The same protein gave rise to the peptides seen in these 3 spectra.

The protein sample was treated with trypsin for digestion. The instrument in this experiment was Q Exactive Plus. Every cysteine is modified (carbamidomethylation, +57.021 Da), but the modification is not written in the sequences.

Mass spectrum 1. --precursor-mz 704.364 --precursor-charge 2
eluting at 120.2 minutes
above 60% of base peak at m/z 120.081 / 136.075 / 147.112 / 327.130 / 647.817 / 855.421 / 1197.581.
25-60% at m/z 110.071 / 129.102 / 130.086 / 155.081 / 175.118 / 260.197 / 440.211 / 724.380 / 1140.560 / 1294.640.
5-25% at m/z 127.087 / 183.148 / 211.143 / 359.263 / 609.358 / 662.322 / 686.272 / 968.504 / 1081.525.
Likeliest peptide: IPGGDIMDSYVLK - very high, 99%
Fragment matches: 1197.581: y11; 327.130: int PGGD; 855.421: y7; 147.112: y1; 647.817: y12++; 136.075: immonium Y; 129.102: y1-H2O; 1140.560: y10; 260.197: y2; 724.380: y6; 1294.640: y12; 130.086: y1-NH3; 155.081: int PG; 440.211: b5; 609.358: y5; 968.504: y8; 359.263: y3; 211.143: b2; 183.148: a2; 127.087: int PG-CO

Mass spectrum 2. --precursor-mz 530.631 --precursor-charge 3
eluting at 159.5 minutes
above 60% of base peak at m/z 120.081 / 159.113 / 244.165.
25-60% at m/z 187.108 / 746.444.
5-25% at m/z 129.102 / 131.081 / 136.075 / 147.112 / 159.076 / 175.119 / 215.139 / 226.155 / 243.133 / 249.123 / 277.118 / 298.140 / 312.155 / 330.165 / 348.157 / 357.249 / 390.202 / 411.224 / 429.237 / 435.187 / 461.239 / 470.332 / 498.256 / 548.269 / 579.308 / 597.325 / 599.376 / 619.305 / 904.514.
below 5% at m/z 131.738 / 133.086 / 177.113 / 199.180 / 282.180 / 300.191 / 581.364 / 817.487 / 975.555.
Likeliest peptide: SVIESVASAFEIIPK - very high, 99%
Fragment matches: 244.165: y2; 159.113: a2; 120.081: immonium F; 187.108: b2; 746.444: y6; 243.133: int IE; 390.202: int FEI; 312.155: int IES-H2O; 277.118: int FE; 147.112: y1; 215.139: int IE-CO; 357.249: y3; 599.376: y5; 129.102: y1-H2O; 226.155: y2-H2O; 470.332: y4; 904.514: y8; 159.076: int AS; 461.239: int AFEI; 330.165: int IES; 249.123: int FE-CO; 498.256: b5-H2O; 348.157: int AFE; 131.081: int AS-CO; 429.237: b4; 435.187: int SAFE; 597.325: b6-H2O; 411.224: b4-H2O; 300.191: b3; 581.364: y5-H2O; 817.487: y7; 975.555: y9; 282.180: b3-H2O

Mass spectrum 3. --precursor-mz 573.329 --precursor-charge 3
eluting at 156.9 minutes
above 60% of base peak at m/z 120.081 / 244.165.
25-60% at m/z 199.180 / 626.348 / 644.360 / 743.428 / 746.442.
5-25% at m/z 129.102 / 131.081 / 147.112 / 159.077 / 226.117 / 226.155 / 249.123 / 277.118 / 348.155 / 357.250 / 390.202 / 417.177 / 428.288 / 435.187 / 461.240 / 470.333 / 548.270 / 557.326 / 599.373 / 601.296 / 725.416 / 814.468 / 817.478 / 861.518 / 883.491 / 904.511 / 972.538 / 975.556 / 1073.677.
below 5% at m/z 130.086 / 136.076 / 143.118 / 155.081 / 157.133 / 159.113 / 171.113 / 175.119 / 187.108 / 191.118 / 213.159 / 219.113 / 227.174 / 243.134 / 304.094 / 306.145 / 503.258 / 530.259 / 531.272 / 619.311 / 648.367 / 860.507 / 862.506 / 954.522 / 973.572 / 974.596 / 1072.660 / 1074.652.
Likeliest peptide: KSVIESVASAFEIIPK - very high, 99%
Fragment matches: 244.165: y2; 120.081: immonium F; 644.360: b6; 743.428: b7; 199.180: int II-CO; 746.442: y6; 626.348: b6-H2O; 277.118: int FE; 129.102: y1-H2O; 147.112: y1; 904.511: y8; 390.202: int FEI; 357.250: y3; 470.333: y4; 599.373: y5; 883.491: b9-H2O; 226.155: y2-H2O; 131.081: int AS-CO; 975.556: y9; 725.416: b7-H2O; 348.155: int AFE; 435.187: int SAFE; 972.538: b10; 159.077: int AS; 817.478: y7; 814.468: b8; 557.326: b5; 249.123: int FE-CO; 428.288: b4; 461.240: int AFEI; 130.086: y1-NH3; 306.145: int SAF; 219.113: int AF; 187.108: int SV; 954.522: b10-H2O; 243.134: int IE; 227.174: int II; 191.118: int AF-CO; 159.113: int SV-CO; 213.159: int VI; 171.113: int VA; 143.118: int VA-CO

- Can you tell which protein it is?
  T-complex protein 1 subunit gamma (PBANKA_1444100, A0A509AV09).

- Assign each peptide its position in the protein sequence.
  IPGGDIMDSYVLK (206-218), KSVIESVASAFEIIPK (436-451), SVIESVASAFEIIPK (437-451).

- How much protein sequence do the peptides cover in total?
  Out of 542 residues, 29; that is 5%.